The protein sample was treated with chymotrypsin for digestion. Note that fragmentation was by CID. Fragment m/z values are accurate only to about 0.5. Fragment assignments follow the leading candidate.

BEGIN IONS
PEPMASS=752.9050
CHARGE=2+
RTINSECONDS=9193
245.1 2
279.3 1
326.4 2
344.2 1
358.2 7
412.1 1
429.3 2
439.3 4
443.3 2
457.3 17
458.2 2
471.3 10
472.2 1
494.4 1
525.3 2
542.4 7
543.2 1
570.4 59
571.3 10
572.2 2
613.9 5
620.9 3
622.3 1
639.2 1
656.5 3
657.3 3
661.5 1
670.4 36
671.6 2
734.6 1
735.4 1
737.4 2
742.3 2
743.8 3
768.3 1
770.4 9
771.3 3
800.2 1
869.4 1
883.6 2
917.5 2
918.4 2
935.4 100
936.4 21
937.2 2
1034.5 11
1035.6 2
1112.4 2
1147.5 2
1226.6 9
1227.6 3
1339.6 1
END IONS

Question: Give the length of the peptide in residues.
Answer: Its length is 13 residues.

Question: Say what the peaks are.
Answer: 245.1: b2; 358.2: b3; 443.3: a4; 471.3: b4; 472.2: b4 M+1; 542.4: a5; 570.4: b5; 571.3: b5 M+1; 622.3: y5; 743.8: precursor-H2O++; 935.4: y8; 936.4: y8 M+1; 1034.5: y9; 1035.6: y9 M+1; 1226.6: b11; 1227.6: b11 M+1

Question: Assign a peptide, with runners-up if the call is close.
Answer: LMIIVPTDTQNIF - almost certain, 99%

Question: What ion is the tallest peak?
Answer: Peak at m/z 935.4, assigned y8: the last 8 residues (PTDTQNIF), charge 1+.

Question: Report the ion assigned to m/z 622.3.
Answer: The ion observed at m/z 622.3 is y5. It represents the last 5 residues (TQNIF), charge 1+.